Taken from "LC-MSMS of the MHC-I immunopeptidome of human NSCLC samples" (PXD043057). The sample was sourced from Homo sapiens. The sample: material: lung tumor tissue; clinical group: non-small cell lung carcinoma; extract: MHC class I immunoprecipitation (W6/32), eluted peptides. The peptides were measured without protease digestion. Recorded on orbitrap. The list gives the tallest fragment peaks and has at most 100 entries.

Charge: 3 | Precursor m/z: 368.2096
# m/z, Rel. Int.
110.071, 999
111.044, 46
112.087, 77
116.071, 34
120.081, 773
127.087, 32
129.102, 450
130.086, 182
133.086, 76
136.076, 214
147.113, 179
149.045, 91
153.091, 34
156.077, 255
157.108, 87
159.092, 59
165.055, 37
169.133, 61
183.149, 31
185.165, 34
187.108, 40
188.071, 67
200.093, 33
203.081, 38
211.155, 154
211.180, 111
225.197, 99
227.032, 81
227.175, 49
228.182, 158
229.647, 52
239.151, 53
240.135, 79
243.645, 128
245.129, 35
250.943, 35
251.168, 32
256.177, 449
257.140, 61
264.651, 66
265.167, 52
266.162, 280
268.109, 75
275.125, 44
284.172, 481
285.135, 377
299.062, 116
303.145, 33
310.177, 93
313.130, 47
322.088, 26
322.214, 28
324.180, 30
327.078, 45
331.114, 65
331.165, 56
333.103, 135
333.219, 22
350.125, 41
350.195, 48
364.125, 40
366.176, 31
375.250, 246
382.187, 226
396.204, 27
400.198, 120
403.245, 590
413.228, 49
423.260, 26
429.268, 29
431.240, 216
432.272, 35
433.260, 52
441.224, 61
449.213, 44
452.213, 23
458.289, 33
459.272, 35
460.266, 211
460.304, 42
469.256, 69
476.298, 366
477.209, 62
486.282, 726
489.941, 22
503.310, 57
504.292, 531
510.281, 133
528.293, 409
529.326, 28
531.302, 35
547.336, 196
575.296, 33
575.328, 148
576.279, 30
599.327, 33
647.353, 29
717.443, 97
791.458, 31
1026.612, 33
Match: RVFTAPFHK, probability 0.99
Modifications: none; Monoisotopic mass: 1101.6083 Da; Intensity explained: 67%; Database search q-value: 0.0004; Protein match: Solute carrier family 53 member 1 (XPR1, Q9UBH6); Protein's organism: Homo sapiens
Annotation:
- y(1), 147.113
- y(2), 284.172
- y(3), 431.240
- y(4), 528.293
- y(4)++, 264.651
- y(5), 599.327
- b(2), 256.177
- b(3), 403.245
- b(4), 504.292
- b(5), 575.328
- y(1)-H2O, 129.102
- y(1)-NH3, 130.086
- y(2)-H2O, 266.162
- y(3)-H2O, 413.228
- y(4)-H2O, 510.281
- b(2)-NH3, 239.151
- b(2)-NH3++, 120.081
- b(4)-H2O, 486.282
- b(4)-H2O++, 243.645
- a(2), 228.182
- a(3), 375.250
- a(4), 476.298
- a(5), 547.336
- int. PF, 245.129
- int. FH-CO, 257.140
- int. FH, 285.135
- int. PFH, 382.187
- imm. H, 110.071
- imm. R-NH3, 112.087